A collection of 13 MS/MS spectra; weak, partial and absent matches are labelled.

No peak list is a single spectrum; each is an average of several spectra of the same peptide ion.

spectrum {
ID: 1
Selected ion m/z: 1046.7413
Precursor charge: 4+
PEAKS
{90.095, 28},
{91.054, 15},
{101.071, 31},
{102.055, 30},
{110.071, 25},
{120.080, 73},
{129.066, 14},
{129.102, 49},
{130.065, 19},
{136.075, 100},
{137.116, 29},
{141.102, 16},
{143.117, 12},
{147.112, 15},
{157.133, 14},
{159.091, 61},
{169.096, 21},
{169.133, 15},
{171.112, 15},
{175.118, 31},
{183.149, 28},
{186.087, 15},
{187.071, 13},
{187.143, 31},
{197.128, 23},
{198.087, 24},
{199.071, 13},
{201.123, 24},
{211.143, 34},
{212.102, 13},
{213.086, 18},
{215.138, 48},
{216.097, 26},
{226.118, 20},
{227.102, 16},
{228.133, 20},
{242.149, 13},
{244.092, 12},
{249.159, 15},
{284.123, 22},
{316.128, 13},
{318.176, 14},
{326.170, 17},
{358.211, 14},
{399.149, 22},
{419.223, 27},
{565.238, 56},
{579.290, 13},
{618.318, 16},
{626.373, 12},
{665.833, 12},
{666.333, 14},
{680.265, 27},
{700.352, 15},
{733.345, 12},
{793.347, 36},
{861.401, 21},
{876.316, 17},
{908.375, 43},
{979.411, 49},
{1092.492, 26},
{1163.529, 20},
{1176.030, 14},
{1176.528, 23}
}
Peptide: C[Pyro-carbamidomethyl]FENDNIIHVSGKVN[Deamidated]PADDIEVINTELALADLDTC[Carbamidomethyl]ER (0.40); or C[Pyro-carbamidomethyl]FENDNIIHVSGKVNPADDIEVIN[Deamidated]TELALADLDTC[Carbamidomethyl]ER (0.35); or C[Pyro-carbamidomethyl]FEN[Deamidated]DNIIHVSGKVNPADDIEVINTELALADLDTC[Carbamidomethyl]ER (0.05); or C[Pyro-carbamidomethyl]FENDN[Deamidated]IIHVSGKVNPADDIEVINTELALADLDTC[Carbamidomethyl]ER (0.05)
The fragments leave the site open.
Protein match: Ribosome-binding ATPase YchF (ychF, P0ABU2)
Position in protein: 106-142
Fragment ions for the first candidate: y1+ = 175.118, y4+ = 565.238, y5+ = 680.265, y6+ = 793.347, y7+ = 908.375, y8+ = 979.411, y9+ = 1092.492, y10+ = 1163.529, b7+ = 876.316, b21++ = 1176.528, int N[Deamidated]PA = 284.123, int N[Deamidated]PAD = 399.149, imm(E) = 102.055, imm(H) = 110.071, imm(F) = 120.080

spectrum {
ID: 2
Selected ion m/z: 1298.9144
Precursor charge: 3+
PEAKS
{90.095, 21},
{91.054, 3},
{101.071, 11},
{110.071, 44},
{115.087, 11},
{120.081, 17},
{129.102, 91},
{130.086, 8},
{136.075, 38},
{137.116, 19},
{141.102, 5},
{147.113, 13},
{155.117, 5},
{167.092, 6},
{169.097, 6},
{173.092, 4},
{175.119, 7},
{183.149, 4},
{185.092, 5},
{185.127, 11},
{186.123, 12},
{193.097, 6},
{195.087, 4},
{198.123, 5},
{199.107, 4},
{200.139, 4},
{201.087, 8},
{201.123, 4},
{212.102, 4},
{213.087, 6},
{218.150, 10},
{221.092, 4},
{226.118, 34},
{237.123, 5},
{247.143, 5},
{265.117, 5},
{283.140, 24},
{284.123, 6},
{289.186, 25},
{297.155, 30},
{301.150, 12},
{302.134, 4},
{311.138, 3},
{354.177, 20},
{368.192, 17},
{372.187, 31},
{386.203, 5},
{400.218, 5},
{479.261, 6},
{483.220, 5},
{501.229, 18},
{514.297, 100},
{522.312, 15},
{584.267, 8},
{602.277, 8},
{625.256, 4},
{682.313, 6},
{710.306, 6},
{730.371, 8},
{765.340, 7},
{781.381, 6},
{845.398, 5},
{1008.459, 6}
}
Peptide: DGKAETYFVALDDTGHVIN[Deamidated]SGYQTCAEYDTDPQAAK (0.90)
Chemical formula: C168H248N42O63S
Explained intensity: 84%
Bond coverage: 12 of 35
Protein match: Osmotically-inducible putative lipoprotein OsmE (osmE, P0ADB1)
Position in protein: 77-112
Fragment ions: y1+ = 147.113, y2+ = 218.150, y3+ = 289.186, y5+ = 514.297, y7+ = 730.371, y8+ = 845.398, y9+ = 1008.459, b3+ = 301.150, b4+ = 372.187, b5+ = 501.229, b6+ = 602.277, b7+ = 765.340, y1-H2O+ = 129.102, y1-NH3+ = 130.086, y2-H2O+ = 200.139, y2-NH3+ = 201.123, y4-NH3+ = 400.218, b3-H2O+ = 283.140, b3-NH3+ = 284.123, b4-H2O+ = 354.177, b5-H2O+ = 483.220, b6-H2O+ = 584.267, int GH-CO = 167.092, int AE-CO = 173.092, int DP-CO = 185.092, int AL = 185.127, int GK = 186.123, int GY-CO = 193.097, int GH = 195.087, int PQ-CO = 198.123, int AE = 201.087, int DP = 213.087, int GY = 221.092, int PQ = 226.118, int TY-CO = 237.123, int FV = 247.143, int TY = 265.117, int PQA = 297.155, int AET = 302.134, int YF = 311.138, int PQAA = 368.192, int GKAE = 386.203, imm(Q) = 101.071, imm(H) = 110.071, imm(F) = 120.081, imm(Y) = 136.075

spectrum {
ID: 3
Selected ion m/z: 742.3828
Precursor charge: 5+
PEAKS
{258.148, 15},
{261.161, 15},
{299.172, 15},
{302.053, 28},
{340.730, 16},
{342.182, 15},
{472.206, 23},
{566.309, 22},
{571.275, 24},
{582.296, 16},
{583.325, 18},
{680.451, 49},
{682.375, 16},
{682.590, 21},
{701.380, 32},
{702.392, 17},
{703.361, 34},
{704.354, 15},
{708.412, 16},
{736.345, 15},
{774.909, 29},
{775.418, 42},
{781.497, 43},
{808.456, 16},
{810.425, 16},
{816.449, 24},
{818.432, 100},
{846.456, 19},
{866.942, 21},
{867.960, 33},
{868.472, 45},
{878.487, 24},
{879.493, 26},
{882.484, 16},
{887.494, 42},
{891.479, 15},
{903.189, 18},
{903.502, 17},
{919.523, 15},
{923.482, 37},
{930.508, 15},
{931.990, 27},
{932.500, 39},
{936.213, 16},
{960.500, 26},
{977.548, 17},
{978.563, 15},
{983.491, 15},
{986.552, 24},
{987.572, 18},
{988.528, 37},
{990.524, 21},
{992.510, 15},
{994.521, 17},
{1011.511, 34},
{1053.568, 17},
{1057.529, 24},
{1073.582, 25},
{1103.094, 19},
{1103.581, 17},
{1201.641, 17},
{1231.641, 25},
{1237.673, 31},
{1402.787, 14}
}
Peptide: DAVGEVVLNN[Deamidated]LYSQTQLQVSFGINMVALHHGQPK (0.45); or DAVGEVVLN[Deamidated]NLYSQTQLQVSFGINMVALHHGQPK (0.40); or none of these (0.15)
The fragments leave the site open.
Protein match: DNA gyrase subunit A (gyrA, P0AES4)
Position in protein: 310-343
Fragment ions for the first candidate: y5+ = 566.309, y6+ = 703.361, y7+ = 816.449, y8+ = 887.494, y9+ = 986.552, y11+ = 1231.641, y13++ = 701.380, y14++ = 774.909, y15++ = 818.432, y16++ = 867.960, y17++ = 931.990, y18++ = 988.528, y20++ = 1103.094, b5+ = 472.206, b6+ = 571.275, y17-NH3++ = 923.482, y22-H2O++ = 1201.641, a3+ = 258.148, y6+ iso1 = 704.354, y14++ iso1 = 775.418, y16++ iso1 = 868.472, y17++ iso1 = 932.500, y9+ iso1 = 987.572, y20++ iso1 = 1103.581

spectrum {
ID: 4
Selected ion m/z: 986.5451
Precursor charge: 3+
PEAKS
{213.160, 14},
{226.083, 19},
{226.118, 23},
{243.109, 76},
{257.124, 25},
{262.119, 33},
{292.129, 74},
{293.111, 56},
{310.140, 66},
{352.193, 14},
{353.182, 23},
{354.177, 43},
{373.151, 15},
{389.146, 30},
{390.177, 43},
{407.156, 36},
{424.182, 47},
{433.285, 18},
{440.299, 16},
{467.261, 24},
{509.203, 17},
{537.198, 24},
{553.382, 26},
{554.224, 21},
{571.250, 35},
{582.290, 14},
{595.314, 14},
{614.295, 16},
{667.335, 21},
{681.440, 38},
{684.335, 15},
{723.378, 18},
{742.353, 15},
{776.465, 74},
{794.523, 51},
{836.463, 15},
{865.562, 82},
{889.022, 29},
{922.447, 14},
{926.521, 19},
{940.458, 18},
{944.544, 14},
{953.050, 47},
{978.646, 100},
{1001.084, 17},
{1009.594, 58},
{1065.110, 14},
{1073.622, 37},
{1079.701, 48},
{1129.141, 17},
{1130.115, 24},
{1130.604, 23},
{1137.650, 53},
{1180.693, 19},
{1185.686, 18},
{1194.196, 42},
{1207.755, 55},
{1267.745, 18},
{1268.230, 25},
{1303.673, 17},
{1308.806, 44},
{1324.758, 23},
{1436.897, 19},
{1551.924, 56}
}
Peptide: ARVLLQLALTQTKDPQQIQQIFNQY (0.99)
Chemical formula: C133H217N37O39
Explained intensity: 81%
Bond coverage: 19 of 24
Protein match: L-asparaginase 2 (ansB, P00805)
Position in protein: 324-348
Fragment ions: y2+ = 310.140, y3+ = 424.182, y4+ = 571.250, y5+ = 684.335, y7+ = 940.458, b4+ = 440.299, b5+ = 553.382, b6+ = 681.440, b7+ = 794.523, b8+ = 865.562, b8++ = 433.285, b9+ = 978.646, b10+ = 1079.701, b11+ = 1207.755, b12+ = 1308.806, b13+ = 1436.897, b14+ = 1551.924, b14++ = 776.465, b16++ = 889.022, b17++ = 953.050, b18++ = 1009.594, b19++ = 1073.622, b20++ = 1137.650, b21++ = 1194.196, b23++ = 1324.758, y2-H2O+ = 292.129, y2-NH3+ = 293.111, y3-NH3+ = 407.156, y4-NH3+ = 554.224, b17-NH3++ = 944.544, b18-NH3++ = 1001.084, b19-NH3++ = 1065.110, b20-NH3++ = 1129.141, b21-NH3++ = 1185.686, int VL = 213.160, int PQ = 226.118, int NQ = 243.109, int QQ = 257.124, int FN = 262.119, int PQQ = 354.177, int FNQ = 390.177, int PQQI = 467.261, int PQQIQ = 595.314, int PQQIQQ = 723.378

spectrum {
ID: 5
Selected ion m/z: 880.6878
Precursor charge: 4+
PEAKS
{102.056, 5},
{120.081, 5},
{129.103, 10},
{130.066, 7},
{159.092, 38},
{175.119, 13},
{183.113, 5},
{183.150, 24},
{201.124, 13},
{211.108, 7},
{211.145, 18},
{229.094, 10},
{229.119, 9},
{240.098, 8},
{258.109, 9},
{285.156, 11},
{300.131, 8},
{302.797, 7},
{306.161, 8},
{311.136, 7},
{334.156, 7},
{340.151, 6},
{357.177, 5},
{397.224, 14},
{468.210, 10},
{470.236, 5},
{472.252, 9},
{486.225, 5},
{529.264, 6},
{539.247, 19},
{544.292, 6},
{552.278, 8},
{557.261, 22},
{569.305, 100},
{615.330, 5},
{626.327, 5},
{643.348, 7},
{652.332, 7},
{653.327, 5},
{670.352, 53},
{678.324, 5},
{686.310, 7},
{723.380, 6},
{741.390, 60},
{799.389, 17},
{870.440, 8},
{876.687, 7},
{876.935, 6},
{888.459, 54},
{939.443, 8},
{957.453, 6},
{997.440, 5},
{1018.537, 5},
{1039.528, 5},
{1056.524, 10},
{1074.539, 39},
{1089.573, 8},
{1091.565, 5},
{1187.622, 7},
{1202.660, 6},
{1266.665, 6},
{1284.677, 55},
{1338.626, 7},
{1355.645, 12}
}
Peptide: C[Carbamidomethyl]PFC[Carbamidomethyl]DVAHGRPVAPDANEPVKLAQTIADMALR (0.60); or none of these (0.40)
Fragment ions: y1+ = 175.119, y9+ = 1018.537, y10+ = 1089.573, y11+ = 1202.660, b18++ = 997.440, imm(E) = 102.056, imm(F) = 120.081

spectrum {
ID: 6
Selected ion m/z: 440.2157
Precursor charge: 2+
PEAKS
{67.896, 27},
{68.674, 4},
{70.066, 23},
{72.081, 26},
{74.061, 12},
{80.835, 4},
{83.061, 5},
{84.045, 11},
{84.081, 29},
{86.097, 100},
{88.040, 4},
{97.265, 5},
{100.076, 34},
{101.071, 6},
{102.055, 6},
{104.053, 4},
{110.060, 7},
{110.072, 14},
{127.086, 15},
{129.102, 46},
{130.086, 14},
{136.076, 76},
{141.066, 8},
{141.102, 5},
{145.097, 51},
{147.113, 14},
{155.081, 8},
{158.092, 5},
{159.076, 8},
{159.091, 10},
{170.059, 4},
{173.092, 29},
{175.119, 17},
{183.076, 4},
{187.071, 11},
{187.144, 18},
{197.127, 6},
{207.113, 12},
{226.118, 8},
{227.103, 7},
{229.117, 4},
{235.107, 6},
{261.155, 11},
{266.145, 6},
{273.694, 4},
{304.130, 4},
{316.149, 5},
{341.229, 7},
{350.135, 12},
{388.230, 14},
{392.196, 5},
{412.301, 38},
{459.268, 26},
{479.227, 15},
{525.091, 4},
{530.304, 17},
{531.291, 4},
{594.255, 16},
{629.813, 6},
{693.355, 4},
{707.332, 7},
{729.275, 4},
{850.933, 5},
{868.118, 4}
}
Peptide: ATIDSMNK (0.99)
Chemical formula: C35H62N10O14S
Explained intensity: 40%
Bond coverage: 6 of 7
Protein match: Uncharacterized protein YcgB (ycgB, P29013)
Position in protein: 2-9
Fragment ions: y1+ = 147.113, y2+ = 261.155, y3+ = 392.196, y4+ = 479.227, y5+ = 594.255, y6+ = 707.332, b2+ = 173.092, y1-H2O+ = 129.102, y1-NH3+ = 130.086, b2-H2O+ = 155.081, a2+ = 145.097, int IDS = 316.149, imm(T) = 74.061, imm(K-NH3) = 84.081, imm(L/I) = 86.097, imm(D) = 88.040, imm(M) = 104.053

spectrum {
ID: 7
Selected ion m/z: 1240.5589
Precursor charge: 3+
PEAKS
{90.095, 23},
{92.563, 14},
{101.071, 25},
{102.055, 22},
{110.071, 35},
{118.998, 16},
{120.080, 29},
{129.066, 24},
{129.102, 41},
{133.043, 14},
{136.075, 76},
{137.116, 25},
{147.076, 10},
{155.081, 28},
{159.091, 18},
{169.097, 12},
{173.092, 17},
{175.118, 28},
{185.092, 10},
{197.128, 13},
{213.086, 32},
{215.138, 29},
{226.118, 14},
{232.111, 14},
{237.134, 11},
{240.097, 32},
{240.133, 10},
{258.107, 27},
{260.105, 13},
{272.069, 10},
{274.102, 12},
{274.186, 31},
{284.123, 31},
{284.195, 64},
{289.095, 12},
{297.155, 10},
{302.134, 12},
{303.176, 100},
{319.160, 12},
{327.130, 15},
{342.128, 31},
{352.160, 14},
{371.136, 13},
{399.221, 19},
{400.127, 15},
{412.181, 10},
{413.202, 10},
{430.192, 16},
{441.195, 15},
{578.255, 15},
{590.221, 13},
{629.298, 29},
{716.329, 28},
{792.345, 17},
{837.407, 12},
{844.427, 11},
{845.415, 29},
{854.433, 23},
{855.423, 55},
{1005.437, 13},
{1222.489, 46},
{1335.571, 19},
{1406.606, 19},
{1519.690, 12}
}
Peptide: ATEQC[Carbamidomethyl]VAETGDVYDALADKYLAIGC[Carbamidomethyl]SCVSPNDQR (0.90)
Chemical formula: C154H243N43O58S3
Explained intensity: 40%
Bond coverage: 13 of 33
Protein match: Putative dehydratase subunit YjiM (yjiM, P39384)
Position in protein: 278-311
Fragment ions: y1+ = 175.118, y2+ = 303.176, y5+ = 629.298, y6+ = 716.329, y9+ = 1005.437, y11+ = 1222.489, y12+ = 1335.571, y13+ = 1406.606, y14+ = 1519.690, b2+ = 173.092, b3+ = 302.134, b4+ = 430.192, b5+ = 590.221, b2-H2O+ = 155.081, b3-H2O+ = 284.123, b4-H2O+ = 412.181, int TGD = 274.102, int PND = 327.130, imm(Q) = 101.071, imm(E) = 102.055, imm(C(cam)) = 133.043, imm(Y) = 136.075

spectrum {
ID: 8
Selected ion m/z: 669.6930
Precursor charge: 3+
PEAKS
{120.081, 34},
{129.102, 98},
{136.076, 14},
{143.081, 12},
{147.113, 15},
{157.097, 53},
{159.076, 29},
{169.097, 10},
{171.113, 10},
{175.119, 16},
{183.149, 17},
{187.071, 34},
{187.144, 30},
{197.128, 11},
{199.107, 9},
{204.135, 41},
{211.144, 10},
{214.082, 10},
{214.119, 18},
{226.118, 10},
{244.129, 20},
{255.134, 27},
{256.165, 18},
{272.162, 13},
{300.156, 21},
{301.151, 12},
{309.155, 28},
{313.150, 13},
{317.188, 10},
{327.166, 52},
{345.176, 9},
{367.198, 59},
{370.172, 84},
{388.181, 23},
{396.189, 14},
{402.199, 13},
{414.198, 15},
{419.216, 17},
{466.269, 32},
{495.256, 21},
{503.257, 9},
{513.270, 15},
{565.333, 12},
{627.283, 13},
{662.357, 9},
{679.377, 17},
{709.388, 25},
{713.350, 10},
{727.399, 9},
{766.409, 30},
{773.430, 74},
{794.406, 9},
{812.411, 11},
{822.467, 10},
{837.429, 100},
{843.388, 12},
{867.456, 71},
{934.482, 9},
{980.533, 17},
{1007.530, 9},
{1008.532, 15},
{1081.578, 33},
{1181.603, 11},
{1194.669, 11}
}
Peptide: DAIPTQ[Deamidated]SVLTITSNVVYGK (0.99)
Chemical formula: C89H147N21O31
Explained intensity: 38%
Bond coverage: 13 of 18
Protein match: Formate acetyltransferase 1 (pflB, P09373)
Position in protein: 597-615
Fragment ions: y1+ = 147.113, y2+ = 204.135, y3+ = 367.198, y4+ = 466.269, y5+ = 565.333, y6+ = 679.377, y7+ = 766.409, y8+ = 867.456, y9+ = 980.533, y10+ = 1081.578, y11+ = 1194.669, b2+ = 187.071, b3+ = 300.156, y1-H2O+ = 129.102, y6-NH3+ = 662.357, a2+ = 159.076, a3+ = 272.162, int SNV = 301.151, int TSNV = 402.199, imm(Y) = 136.076

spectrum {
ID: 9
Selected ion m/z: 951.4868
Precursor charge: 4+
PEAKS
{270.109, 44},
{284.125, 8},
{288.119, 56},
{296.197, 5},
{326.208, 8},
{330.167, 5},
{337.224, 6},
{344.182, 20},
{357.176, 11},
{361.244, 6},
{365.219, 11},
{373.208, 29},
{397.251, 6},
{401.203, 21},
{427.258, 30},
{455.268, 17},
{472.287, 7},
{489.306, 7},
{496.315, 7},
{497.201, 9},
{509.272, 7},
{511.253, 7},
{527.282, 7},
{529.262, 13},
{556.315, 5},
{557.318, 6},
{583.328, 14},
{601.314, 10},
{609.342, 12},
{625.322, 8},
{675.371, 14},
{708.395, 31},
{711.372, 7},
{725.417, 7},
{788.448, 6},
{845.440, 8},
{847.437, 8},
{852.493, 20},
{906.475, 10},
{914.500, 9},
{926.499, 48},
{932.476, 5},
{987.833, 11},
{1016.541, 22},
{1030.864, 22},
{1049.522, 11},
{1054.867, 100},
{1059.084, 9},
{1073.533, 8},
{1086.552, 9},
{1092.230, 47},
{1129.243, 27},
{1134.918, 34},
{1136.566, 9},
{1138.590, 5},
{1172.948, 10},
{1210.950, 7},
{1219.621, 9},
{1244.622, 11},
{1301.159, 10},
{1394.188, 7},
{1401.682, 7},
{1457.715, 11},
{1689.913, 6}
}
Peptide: ATDIQLAENMGINGLRYDREILNWPMIGEQLTK (0.99)
Chemical formula: C166H268N46O52S2
Explained intensity: 46%
Bond coverage: 16 of 32
Fragment ions: y3+ = 361.244, y4+ = 489.306, y6+ = 675.371, y7+ = 788.448, y9+ = 1016.541, y15++ = 914.500, y25+++ = 987.833, y26+++ = 1030.864, y28+++ = 1092.230, y29+++ = 1134.918, y31+++ = 1210.950, y32+++ = 1244.622, b3+ = 288.119, b4+ = 401.203, b5+ = 529.262, b19+++ = 711.372, b23++ = 1301.159, b24++ = 1394.188, b32+++ = 1219.621, y4-NH3+ = 472.287, y5-NH3+ = 601.314, b3-H2O+ = 270.109, b5-H2O+ = 511.253, b6-NH3+ = 625.322, a4+ = 373.208, int TDI = 330.167, int DIQ = 357.176

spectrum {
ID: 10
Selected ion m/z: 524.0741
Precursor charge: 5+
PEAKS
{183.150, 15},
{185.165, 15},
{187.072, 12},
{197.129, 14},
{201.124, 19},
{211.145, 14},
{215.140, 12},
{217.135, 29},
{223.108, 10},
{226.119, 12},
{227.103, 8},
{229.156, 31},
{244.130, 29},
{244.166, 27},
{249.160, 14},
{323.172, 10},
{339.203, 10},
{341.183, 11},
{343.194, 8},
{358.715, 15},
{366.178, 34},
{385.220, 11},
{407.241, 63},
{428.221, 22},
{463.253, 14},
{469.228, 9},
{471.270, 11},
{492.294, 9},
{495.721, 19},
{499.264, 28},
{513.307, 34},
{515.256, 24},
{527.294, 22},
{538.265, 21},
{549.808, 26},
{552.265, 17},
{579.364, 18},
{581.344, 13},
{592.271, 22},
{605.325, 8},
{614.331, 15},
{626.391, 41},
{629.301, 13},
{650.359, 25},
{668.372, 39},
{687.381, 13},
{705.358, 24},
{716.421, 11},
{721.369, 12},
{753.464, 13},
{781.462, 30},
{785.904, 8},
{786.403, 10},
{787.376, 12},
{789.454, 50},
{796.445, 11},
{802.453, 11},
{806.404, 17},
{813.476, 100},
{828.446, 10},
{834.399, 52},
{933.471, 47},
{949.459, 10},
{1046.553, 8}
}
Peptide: DLHPELEVIGTNAEDAVPHYLRK (0.99)
Chemical formula: C116H182N32O37
Explained intensity: 40%
Bond coverage: 12 of 22
Fragment ions: y4+ = 579.364, y5+ = 716.421, y5++ = 358.715, y6+ = 813.476, y6++ = 407.241, y8++ = 492.294, y9++ = 549.808, y10++ = 614.331, y14++ = 785.904, b3+ = 366.178, b5+ = 592.271, b6+ = 705.358, b7+ = 834.399, b8+ = 933.471, b9+ = 1046.553, y6-NH3+ = 796.445, y10-H2O++ = 605.325, a2+ = 201.124, a7+ = 806.404, int PELE = 469.228, y14++ iso1 = 786.403

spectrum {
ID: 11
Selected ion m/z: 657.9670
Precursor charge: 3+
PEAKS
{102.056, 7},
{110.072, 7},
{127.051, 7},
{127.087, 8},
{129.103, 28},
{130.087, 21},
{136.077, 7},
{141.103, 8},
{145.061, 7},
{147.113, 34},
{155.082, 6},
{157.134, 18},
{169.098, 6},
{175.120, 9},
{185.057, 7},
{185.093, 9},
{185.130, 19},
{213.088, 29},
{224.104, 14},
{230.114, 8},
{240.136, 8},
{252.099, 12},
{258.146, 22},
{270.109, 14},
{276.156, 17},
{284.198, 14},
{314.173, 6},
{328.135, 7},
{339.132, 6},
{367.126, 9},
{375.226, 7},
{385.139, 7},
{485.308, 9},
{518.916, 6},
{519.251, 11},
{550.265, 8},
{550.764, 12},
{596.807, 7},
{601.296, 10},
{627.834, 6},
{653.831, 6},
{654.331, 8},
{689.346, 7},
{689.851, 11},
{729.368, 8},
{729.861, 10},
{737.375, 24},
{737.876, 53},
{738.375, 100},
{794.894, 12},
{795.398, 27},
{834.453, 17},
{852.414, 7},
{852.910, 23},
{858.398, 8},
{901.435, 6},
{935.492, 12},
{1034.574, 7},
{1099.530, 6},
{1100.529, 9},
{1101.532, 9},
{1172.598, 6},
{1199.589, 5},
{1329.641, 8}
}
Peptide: DGPDNPAN[Deamidated]GPRPMYNVEK (0.70); or DGPDNPANGPRPMYN[Deamidated]VEK (0.20)
The fragments leave the site open.
Fragment ions for the first candidate: y1+ = 147.113, y2+ = 276.156, y3+ = 375.226, b3+ = 270.109, b4+ = 385.139, y1-H2O+ = 129.103, y1-NH3+ = 130.087, y2-H2O+ = 258.146, y10-H2O+ = 1172.598, b3-H2O+ = 252.099, b4-H2O+ = 367.126, a2+ = 145.061, imm(E) = 102.056, imm(Y) = 136.077

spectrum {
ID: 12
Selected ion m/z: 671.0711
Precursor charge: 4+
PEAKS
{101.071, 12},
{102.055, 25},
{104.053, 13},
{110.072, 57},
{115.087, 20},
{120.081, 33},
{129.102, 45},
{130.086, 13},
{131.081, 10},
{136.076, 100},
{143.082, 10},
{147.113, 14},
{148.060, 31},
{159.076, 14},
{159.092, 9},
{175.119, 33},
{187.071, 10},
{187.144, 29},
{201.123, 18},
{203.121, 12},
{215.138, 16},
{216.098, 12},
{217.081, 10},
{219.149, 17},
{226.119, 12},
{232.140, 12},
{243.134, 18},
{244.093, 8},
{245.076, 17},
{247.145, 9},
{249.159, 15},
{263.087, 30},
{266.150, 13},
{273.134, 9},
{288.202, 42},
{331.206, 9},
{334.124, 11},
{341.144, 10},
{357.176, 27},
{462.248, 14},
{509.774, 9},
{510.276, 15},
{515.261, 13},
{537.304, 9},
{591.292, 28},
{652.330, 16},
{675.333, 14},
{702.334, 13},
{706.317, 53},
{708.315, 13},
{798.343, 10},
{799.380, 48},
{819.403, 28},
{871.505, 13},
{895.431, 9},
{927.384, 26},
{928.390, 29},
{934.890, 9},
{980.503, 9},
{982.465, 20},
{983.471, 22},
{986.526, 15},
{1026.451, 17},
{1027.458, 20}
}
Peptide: ASEN[Deamidated]MTPQDYIGHHLN[Deamidated]NLQLDLR (0.55); or none of these (0.45)
Fragment ions: y1+ = 175.119, y2+ = 288.202, y7+ = 871.505, y8+ = 986.526, b2+ = 159.076, a2+ = 131.081, int PQD = 341.144, int QLD = 357.176, imm(Q) = 101.071, imm(E) = 102.055, imm(M) = 104.053, imm(H) = 110.072, imm(Y) = 136.076

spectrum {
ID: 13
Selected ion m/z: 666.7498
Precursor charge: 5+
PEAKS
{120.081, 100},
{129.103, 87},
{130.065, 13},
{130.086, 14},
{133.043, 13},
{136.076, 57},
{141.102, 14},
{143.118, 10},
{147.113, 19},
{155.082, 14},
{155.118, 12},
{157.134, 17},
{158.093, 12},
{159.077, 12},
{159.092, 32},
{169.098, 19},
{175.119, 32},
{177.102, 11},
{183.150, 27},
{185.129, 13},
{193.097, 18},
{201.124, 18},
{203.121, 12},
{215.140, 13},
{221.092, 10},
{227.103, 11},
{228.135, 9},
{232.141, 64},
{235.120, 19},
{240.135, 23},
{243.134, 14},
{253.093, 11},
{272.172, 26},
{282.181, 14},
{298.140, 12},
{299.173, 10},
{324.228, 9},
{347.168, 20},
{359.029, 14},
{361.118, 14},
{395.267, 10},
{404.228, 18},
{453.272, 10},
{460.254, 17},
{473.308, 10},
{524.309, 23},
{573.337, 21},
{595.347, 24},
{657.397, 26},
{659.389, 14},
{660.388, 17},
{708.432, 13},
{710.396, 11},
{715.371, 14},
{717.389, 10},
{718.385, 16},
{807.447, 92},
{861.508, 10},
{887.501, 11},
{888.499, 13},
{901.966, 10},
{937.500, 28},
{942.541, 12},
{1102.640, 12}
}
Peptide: APILEALNDLGYEKPSPIQAEC[Carbamidomethyl]IPHLLN[Deamidated]GR (0.99)
Chemical formula: C148H237N39O46S
Explained intensity: 42%
Bond coverage: 15 of 29
Protein match: ATP-dependent RNA helicase DeaD (deaD, P0A9P6)
Position in protein: 15-44
Fragment ions: y1+ = 175.119, y2+ = 232.141, y3+ = 347.168, y4+ = 460.254, y5+ = 573.337, y6+ = 710.396, y7+ = 807.447, y7++ = 404.228, y16++ = 901.966, b2+ = 169.098, b3+ = 282.181, b4+ = 395.267, b5+ = 524.309, b6+ = 595.347, b7+ = 708.432, b9+ = 937.500, y1-NH3+ = 158.093, a2+ = 141.102, int ALN = 299.173, int PIL = 324.228, int AEC[Carbamidomethyl] = 361.118, int PILE = 453.272, imm(C(cam)) = 133.043, imm(Y) = 136.076

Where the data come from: Sample from Escherichia coli. Fragmentation was carried out by HCD.